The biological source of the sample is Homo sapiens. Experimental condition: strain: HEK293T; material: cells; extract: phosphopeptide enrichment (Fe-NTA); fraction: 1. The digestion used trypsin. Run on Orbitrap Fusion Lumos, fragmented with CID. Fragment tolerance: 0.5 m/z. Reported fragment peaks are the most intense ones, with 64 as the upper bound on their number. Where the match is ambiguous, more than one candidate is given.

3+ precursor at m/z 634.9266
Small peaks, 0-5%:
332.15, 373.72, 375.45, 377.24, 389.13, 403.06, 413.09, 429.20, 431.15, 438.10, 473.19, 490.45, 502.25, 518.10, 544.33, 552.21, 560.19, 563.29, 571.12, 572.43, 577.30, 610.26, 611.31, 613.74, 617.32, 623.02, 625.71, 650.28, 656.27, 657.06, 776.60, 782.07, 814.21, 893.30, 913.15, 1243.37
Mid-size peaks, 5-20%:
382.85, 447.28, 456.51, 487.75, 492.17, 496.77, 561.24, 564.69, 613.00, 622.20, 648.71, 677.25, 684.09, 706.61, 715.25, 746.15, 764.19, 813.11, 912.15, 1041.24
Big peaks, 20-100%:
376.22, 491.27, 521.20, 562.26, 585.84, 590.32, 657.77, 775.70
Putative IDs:
- [Acetyl]-S[Phospho]DNDDIEVESDADK[TMT6plex] [99%]
PTMs: acetylation on the N-terminus, phosphorylation on S1 and a TMT 6/10/11-plex tag on K14
Matched intensity: 59%
Protein match: Isoform 2 of Protein max (MAX, P61244-2)
Residues: 2-15
Protein's organism: Homo sapiens
Precursor neutral mass: 1901.758 Da
Order not fixed by the main ion series: S1-I6, E7-V8, E9-S10
Fragment annotation: 376.22 y1, 491.27 y2, 562.26 y3, 677.25 y4, 893.30 y6, 782.07 b6, 613.74 b10^2+, 706.61 b12^2+, 473.19 y2-H2O, 544.33 y3-H2O, 571.12 b5-H3PO4, 684.09 b6-H3PO4, 1041.24 b9-H3PO4, 521.20 b9-H3PO4^2+, 564.69 b10-H3PO4^2+, 1243.37 b11-H3PO4, 622.20 b11-H3PO4^2+, 657.77 b12-H3PO4^2+, 715.25 b13-H3PO4^2+, 447.28 y6^2+ or b7-H2O^2+, 561.24 y8^2+ or b9-H2O^2+, 377.24 y1 13C, 492.17 y2 13C, 563.29 y3 13C